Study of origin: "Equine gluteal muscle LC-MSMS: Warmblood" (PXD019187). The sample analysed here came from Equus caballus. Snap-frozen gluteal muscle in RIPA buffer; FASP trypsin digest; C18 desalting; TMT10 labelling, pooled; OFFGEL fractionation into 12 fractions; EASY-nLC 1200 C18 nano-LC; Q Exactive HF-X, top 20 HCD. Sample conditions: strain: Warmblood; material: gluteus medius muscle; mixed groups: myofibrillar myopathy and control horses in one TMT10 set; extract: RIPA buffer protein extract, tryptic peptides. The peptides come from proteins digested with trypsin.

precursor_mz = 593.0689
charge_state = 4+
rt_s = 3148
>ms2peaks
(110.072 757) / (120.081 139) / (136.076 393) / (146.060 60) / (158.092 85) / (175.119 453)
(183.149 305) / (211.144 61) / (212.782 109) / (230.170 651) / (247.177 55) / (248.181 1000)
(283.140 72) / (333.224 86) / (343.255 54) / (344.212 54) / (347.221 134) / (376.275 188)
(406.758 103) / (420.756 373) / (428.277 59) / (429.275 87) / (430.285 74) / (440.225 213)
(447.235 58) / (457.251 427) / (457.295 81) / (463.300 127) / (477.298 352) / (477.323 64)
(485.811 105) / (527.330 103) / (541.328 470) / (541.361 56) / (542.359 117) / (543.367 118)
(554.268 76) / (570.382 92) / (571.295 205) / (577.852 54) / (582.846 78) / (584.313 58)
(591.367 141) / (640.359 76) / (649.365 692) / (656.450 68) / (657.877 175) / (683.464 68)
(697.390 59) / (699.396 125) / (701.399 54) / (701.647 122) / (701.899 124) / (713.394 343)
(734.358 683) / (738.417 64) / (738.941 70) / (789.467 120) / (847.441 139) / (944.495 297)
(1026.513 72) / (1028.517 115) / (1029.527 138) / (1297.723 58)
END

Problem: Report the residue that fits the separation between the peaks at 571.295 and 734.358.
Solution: Between the peaks lies a gap of 163.063, matching tyrosine (Y), for which the residue mass is 163.063.

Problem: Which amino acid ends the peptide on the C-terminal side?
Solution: Arginine [R].

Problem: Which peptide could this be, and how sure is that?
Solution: [+229.1629]-RGHLFLQTDQPIYNPGQR
How sure: 99%

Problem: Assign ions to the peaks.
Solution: 175.119 is y(1)+ | 457.251 is y(4)+ | 571.295 is y(5)+ | 734.358 is y(6)+ | 847.441 is y(7)+ | 944.495 is y(8)+ | 347.221 is b(4)++ | 420.756 is b(5)++ | 477.298 is b(6)++ | 541.328 is b(7)++ | 1297.723 is b(9)+ | 649.365 is b(9)++ | 713.394 is b(10)++ | 158.092 is y(1)-NH3+ | 440.225 is y(4)-NH3+ | 554.268 is y(5)-NH3+ | 582.846 is b(8)-H2O++ | 640.359 is b(9)-H2O++ | 183.149 is internal-PI-CO | 211.144 is internal-PI | 283.140 is internal-PGQ | 110.072 is imm(H) | 120.081 is imm(F) | 136.076 is imm(Y) | 230.170 is whole tag

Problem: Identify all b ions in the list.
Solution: b4, b5, b6, b7, b9 and b10.

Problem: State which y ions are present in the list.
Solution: y1, y4, y5, y6, y7 and y8.